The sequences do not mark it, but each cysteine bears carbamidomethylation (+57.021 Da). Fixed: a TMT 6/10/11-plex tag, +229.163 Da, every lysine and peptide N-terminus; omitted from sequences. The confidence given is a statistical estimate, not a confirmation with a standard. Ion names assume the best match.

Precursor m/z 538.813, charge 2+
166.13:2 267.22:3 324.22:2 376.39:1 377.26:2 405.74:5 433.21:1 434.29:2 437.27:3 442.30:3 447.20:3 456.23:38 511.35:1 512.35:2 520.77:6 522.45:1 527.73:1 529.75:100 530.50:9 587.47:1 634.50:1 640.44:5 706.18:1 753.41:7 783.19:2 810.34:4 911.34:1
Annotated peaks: 166.13 [y1+], 267.22 [y2+], 324.22 [y3+], 437.27 [y4+], 511.35 [b3+], 529.75 [prec-H2O++], 640.44 [b4+], 753.41 [b5+]
Likeliest peptide: APIELGTF
Match confidence: very strong, 99%
Calculated monoisotopic mass: 1075.6117 Da; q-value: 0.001; Specificity: one end was not made by the enzyme

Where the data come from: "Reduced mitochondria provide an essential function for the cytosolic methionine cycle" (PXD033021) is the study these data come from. Source organism: Paratrimastix pyriformis. Sample details: material: cells; tmt channels: differential centrifugation subcellular fractions (LOPIT). Protease: trypsin. The instrument in this experiment was Orbitrap Fusion; ions were fragmented by CID. Fragments were measured at unit resolution, so match them within 0.5 m/z.